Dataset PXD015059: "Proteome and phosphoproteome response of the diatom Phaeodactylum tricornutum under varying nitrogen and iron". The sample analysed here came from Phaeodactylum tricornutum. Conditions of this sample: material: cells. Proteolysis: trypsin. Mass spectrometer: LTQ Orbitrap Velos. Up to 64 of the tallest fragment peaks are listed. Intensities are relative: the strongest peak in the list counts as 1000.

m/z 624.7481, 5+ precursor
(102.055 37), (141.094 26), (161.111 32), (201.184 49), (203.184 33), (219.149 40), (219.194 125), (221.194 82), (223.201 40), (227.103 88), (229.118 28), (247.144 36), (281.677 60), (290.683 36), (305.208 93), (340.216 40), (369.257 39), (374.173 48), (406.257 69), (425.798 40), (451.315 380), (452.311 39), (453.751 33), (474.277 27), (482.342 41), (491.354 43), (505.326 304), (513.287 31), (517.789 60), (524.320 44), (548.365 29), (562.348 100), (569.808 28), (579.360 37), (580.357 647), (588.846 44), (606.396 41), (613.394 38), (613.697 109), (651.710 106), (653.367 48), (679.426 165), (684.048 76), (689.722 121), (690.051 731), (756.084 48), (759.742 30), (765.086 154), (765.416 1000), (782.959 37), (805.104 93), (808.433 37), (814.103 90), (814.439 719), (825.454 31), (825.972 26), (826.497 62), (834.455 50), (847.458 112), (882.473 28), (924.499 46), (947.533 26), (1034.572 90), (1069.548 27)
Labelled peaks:
  765.416 b11^3
  690.051 b9^3
  814.439 b12^3
  580.357 y2
  451.315 y1
  679.426 y3
  847.458 b13^3
  613.697 b7^3
  651.710 b8^3
  562.348 y2-H2O
  1034.572 b9^2
  227.103 int. PE
  826.497 y4
  281.677 y2-H2O^2
  517.789 y6-H2O^2
  653.367 b5^2
  524.320 b3^2
  588.846 b4^2
  219.149 int. FV-CO
  340.216 y3^2
  102.055 imm. E
  290.683 y2^2
  247.144 int. FV
  229.118 int. VE
Putative IDs:
* [+304.2054]-FYK[+304.2054]EETK[+304.2054]NDPEFVEK[+304.2054] (99%)
Modifications: an iTRAQ 8-plex tag on the N-terminus, an iTRAQ 8-plex tag on K3, an iTRAQ 8-plex tag on K7 and an iTRAQ 8-plex tag on K15; Mass error: -7.1 ppm; Intensity explained: 68%; Backbone bonds with an ion: 10 of 14; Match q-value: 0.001; Protein's organism: Phaeodactylum tricornutum; Order not fixed by the main ion series: F1-K3, T6-K7, P10-E11